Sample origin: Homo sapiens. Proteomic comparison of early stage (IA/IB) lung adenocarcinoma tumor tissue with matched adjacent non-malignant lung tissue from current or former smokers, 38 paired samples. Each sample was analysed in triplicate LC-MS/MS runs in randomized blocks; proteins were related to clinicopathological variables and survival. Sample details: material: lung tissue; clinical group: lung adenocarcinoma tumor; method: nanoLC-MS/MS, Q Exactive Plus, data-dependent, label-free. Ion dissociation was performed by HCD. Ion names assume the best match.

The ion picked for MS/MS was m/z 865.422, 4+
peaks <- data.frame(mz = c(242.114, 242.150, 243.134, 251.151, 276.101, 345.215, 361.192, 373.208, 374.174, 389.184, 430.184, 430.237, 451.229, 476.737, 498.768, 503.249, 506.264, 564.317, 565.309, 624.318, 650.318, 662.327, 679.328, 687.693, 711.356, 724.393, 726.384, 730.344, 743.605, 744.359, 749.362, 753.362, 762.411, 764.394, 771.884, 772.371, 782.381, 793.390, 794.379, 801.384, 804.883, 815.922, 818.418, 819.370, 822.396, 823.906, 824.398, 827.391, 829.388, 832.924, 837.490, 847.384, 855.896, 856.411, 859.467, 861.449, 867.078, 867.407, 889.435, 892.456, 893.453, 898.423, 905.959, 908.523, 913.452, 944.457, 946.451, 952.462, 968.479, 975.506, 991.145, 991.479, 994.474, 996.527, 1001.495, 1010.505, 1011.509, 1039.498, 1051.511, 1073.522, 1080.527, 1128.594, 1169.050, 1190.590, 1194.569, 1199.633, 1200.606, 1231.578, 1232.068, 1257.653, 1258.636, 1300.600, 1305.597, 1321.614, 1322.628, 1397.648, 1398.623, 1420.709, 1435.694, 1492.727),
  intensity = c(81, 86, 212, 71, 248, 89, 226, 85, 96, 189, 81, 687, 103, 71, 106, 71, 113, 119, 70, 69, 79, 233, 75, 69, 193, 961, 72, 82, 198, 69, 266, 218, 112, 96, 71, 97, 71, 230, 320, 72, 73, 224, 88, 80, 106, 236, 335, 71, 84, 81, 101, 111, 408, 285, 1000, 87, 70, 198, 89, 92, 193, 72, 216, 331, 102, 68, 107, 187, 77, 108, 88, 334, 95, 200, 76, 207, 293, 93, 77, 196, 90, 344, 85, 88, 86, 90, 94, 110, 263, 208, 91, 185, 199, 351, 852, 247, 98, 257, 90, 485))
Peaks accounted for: 564.317 [y4], 762.411 [y6 +PT], 859.467 [y7 +P], 430.237 [y7 2+], 996.527 [y8 +H], 498.768 [y8 2+], 905.959 [y15 2+], 687.693 [y17 3+ +IH], 793.390 [y20 3+ +AMD], 991.145 [y25 3+], 771.884 [y26 4+ +I], 243.134 [b2 +LE], 374.174 [b3 +M], 624.318 [b5 +IH], 753.362 [b6 +E], 824.398 [b7 +A], 952.462 [b8 +Q], 476.737 [b8 2+], 1080.527 [b9 +Q], 1231.578 [b21 2+], 867.078 [b22 3+ +H], 823.906 [y14-NH3 2+], 451.229 [int(IHEA)], 867.407 [b22 3+ iso1], 991.479 [y25 3+ iso1]
Assignment: LEMIHEAQQAMDIHFHSPAFQHPPTEFIR isolated at M+1 85%
Molecular formula: C156H229N43O43S2; Monoisotopic mass: 3456.6496 Da; Intensity explained: 30%